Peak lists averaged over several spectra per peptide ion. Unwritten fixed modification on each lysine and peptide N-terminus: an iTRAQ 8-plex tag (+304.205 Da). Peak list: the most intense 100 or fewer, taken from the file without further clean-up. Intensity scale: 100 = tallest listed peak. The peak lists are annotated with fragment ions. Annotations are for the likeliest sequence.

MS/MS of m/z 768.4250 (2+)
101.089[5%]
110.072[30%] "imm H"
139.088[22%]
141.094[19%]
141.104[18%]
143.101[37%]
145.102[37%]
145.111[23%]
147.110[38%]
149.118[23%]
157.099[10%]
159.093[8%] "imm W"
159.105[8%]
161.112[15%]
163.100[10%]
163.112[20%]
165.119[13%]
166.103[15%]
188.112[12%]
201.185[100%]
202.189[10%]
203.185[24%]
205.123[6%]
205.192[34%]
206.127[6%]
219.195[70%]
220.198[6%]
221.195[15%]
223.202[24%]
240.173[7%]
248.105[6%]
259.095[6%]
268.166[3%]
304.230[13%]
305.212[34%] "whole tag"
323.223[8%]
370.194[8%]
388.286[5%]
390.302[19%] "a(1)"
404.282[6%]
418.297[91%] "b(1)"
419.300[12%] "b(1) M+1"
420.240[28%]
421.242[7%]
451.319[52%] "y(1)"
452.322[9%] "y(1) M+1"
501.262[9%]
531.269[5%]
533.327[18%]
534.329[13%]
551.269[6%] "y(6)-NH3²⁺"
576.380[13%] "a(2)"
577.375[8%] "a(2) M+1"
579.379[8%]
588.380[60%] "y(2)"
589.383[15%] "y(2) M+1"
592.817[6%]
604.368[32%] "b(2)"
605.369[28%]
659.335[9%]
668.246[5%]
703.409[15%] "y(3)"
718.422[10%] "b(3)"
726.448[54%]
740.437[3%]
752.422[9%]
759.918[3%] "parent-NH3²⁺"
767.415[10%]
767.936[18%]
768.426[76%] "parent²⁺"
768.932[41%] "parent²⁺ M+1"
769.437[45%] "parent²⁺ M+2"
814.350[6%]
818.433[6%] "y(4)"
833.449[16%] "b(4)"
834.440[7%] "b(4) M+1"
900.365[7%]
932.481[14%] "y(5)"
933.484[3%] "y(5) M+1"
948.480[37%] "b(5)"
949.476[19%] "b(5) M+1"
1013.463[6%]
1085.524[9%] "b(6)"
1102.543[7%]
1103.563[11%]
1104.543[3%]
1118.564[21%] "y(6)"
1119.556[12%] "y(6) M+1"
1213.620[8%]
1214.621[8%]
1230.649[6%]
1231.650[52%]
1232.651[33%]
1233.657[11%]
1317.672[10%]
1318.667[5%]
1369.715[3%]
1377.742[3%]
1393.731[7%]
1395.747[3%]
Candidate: LWNDDHK (prob. 99%)
Modified residues: only the fixed ones
Calculated monoisotopic mass: 1534.8353 Da
Bonds covered: 6 of 6
Stretches of unproven order: none

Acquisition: The sample was obtained from Escherichia coli. For these spectra the fragmentation method was HCD.